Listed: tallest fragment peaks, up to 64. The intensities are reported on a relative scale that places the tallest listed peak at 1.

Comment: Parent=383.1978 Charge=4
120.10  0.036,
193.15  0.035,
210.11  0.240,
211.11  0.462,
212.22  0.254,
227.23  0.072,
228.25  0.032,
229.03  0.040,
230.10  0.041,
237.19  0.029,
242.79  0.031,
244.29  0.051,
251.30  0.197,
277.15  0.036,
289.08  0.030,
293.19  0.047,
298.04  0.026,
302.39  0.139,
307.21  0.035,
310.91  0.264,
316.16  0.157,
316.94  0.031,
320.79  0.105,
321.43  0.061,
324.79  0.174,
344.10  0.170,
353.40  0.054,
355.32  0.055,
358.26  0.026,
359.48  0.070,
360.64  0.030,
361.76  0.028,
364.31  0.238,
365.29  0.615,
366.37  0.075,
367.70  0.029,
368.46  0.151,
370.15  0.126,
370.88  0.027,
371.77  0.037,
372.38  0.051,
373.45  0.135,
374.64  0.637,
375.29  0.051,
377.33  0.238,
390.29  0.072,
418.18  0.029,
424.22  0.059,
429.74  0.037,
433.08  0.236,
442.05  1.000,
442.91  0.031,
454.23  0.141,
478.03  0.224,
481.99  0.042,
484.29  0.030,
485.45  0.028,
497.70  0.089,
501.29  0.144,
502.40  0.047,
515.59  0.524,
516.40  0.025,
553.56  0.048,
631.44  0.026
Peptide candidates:
1. SREQFELSSYKR: 0.99
Elemental formula: C66H104N20O22
Taxon: Bacteroides thetaiotaomicron
Precursor neutral mass: 1528.762 Da
Order not fixed by the main ion series: S1-R2, E3-Q4, S8-R12
Identified fragments:
442.05 y7++
515.59 y8++
377.33 y6++
251.30 b4++
324.79 b5++
344.10 y8+++
501.29 b4
320.79 y5++
244.29 b2
502.40 b4 iso1
120.10 Imm-F

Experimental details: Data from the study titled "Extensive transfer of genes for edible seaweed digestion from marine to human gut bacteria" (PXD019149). organism=Bacteroides thetaiotaomicron. Experimental condition: strain: 3731. Cleavage enzyme: trypsin. Measured on LTQ Orbitrap Classic (CID). Fragment masses are of low resolution, good to about 0.5 m/z.